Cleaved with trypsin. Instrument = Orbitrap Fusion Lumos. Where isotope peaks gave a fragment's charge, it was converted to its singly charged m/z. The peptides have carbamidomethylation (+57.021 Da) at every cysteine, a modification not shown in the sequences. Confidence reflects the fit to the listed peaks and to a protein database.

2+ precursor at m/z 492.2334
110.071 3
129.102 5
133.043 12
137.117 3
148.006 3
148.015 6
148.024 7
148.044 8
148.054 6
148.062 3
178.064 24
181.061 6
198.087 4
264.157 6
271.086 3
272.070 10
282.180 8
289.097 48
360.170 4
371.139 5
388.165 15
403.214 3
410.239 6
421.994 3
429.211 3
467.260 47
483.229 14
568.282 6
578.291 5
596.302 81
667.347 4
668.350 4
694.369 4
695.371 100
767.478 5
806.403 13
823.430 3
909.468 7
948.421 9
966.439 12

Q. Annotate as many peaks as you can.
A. 282.180: y2+ +PR(+10.01) | 410.239: y4+ +GA | 467.260: y5+ +G | 596.302: y6+ +E | 695.371: y7+ +V | 823.430: y8+ +Q | 289.097: b2+ +CQ | 388.165: b3+ +V | 578.291: y6-H2O+ | 806.403: y8-NH3+ | 403.214: y8-H2O++ | 271.086: b2-H2O+ | 272.070: b2-NH3+ | 371.139: b3-NH3+ | 133.043: a1+ | 360.170: a3+ | 483.229: precursor-H2O++

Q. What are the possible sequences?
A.
1) CQVEGGAPR(+10.01), probability 99%

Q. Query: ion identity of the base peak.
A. At m/z 695.371: y7+, corresponding to the last 7 residues (VEGGAPR), charge 1+.

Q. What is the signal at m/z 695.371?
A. Identity of m/z 695.371: y7+ - the last 7 residues (VEGGAPR), charge 1+.

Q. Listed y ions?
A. y2, y4, y5, y6, y7 and y8.